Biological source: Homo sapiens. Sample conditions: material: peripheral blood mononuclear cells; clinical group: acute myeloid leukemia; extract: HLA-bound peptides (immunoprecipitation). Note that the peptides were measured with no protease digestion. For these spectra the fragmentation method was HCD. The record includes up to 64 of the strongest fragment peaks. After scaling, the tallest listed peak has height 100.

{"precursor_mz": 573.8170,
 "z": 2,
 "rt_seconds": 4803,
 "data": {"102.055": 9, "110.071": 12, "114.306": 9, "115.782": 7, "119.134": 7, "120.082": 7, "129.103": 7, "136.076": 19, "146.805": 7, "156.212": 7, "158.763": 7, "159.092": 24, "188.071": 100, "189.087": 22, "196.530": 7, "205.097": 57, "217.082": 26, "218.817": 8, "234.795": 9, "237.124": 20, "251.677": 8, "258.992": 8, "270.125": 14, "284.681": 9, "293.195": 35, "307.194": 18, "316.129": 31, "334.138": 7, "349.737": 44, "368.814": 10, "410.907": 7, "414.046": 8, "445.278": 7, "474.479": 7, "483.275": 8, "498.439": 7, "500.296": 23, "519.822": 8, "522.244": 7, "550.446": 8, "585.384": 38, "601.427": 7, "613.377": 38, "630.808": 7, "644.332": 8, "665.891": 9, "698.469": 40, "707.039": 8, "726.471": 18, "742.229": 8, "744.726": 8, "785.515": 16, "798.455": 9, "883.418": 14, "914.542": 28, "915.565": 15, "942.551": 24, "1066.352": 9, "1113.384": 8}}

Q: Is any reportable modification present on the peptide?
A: None to report.

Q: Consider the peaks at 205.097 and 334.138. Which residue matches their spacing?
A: Here the gap is 129.041, a match for glutamate (E) with its residue mass of 129.043.

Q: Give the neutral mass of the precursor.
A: Neutral mass = 2 × (m/z − 1.00728) = 1145.619 Da.

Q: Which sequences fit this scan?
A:
* RSKQLISEW	near certain

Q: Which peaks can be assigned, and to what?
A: 102.055 is immonium E | 159.092 is immonium W | 205.097 is y(1) | 307.194 is b(5)(2+) | 316.129 is y(2)-H2O | 334.138 is y(2) | 483.275 is b(4)-NH3 | 500.296 is b(4) | 585.384 is a(5) | 613.377 is b(5) | 698.469 is a(6) | 726.471 is b(6) | 914.542 is a(8) | 942.551 is b(8)

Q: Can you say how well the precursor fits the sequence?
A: Using the theoretical m/z of 573.8169, one obtains an error of +0.1 ppm.

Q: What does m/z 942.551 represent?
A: m/z 942.551 is due to b(8), that is, the first 8 residues (RSKQLISE), charge 1+.

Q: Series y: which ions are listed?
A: y1 and y2.

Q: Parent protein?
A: Phospholipid phosphatase-related protein type 3 (PLPPR3, Q6T4P5), residues 403 to 411.